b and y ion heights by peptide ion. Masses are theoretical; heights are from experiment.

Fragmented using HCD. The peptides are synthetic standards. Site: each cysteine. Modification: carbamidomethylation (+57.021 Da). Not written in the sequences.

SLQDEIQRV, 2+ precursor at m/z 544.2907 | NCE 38
118.086,5.0 <y1>
201.123,33.0 <b2>
274.187,25.0 <y2>
329.182,5.0 <b3>
402.246,58.0 <y3>
515.330,52.0 <y4>
644.373,70.0 <y5>
759.400,100.0 <y6>
887.458,89.0 <y7>

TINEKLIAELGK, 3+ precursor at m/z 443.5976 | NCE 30
147.113,13.0 <y1>
204.134,42.0 <y2>
215.139,37.0 <b2>
317.218,47.0 <y3>
350.205,5.0 <b6^2>
446.261,22.0 <y4>
517.298,100.0 <y5>
586.320,12.0 <b5>
630.382,45.0 <y6>
699.404,19.0 <b6>
743.466,26.0 <y7>

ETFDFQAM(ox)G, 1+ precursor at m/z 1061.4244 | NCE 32
223.075,84.2 <y2>
231.098,31.6 <b2>
294.112,73.7 <y3>
422.170,39.5 <y4>
493.193,100.0 <b4>
569.239,15.8 <y5>
640.261,42.1 <b5>
768.320,29.0 <b6>
839.357,31.6 <b7>

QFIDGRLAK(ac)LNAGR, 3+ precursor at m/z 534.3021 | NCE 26
232.140,2.0 <y2>
276.134,5.0 <b2>
303.178,4.0 <y3>
350.709,2.0 <y6^2>
417.220,15.0 <y4>
520.820,2.0 <y9^2>
530.305,15.0 <y5>
549.331,56.0 <y10^2>
606.844,100.0 <y11^2>
663.386,74.0 <y12^2>
700.410,5.0 <y6>
736.920,15.0 <y13^2>
771.447,2.0 <y7>
901.489,11.0 <b8>

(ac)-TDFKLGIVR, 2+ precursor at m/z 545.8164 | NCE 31
175.119,14.0 <y1>
259.092,3.0 <b2>
274.187,6.0 <y2>
343.240,15.0 <y6^2>
387.271,4.0 <y3>
406.161,10.0 <b3>
416.774,41.0 <y7^2>
444.293,64.0 <y4>
474.287,24.0 <y8^2>
534.256,2.0 <b4>
557.377,100.0 <y5>
647.340,11.0 <b5>
685.472,37.0 <y6>
704.361,2.0 <b6>
832.540,9.0 <y7>
947.567,7.0 <y8>

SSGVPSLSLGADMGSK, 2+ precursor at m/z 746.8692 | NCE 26
175.071,2.0 <b2>
232.093,19.0 <b3>
331.161,23.0 <b4>
422.207,4.0 <y4>
537.234,2.0 <y5>
581.792,67.0 <y12^2>
608.271,2.0 <y6>
628.330,2.0 <b7>
631.326,3.0 <y13^2>
665.292,10.0 <y7>
778.376,6.0 <y8>
865.408,15.0 <y9>
978.492,6.0 <y10>
1065.525,6.0 <y11>
1162.577,100.0 <y12>